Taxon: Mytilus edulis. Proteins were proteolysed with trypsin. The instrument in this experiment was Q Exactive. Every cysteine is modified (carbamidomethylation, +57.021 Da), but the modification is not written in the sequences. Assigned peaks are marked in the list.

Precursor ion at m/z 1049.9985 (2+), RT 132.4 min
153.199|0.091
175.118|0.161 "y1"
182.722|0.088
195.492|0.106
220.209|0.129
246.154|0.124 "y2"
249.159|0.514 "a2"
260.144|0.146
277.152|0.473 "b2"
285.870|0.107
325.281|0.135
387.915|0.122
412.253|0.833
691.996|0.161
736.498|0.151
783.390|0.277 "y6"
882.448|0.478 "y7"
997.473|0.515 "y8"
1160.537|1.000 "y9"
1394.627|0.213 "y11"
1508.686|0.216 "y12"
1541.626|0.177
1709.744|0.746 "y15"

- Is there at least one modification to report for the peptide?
  No modification to report.

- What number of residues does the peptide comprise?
  18 amino acid residues.

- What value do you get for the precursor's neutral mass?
  2097.982 Da, which is the difference m/z − 1.00728 multiplied by 2.

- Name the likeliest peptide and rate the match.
  YLIGGSNSFYDVYCTLAR
How sure: very high, 99%

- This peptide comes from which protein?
  E1.1.1.30 (MEDL_7977, A0A8S3QE46), residues 277 to 294.

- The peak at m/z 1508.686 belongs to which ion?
  You are looking at y12 at m/z 1508.686, which corresponds to the last 12 residues (NSFYDVYCTLAR), charge 1+.

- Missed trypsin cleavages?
  The peptide contains none.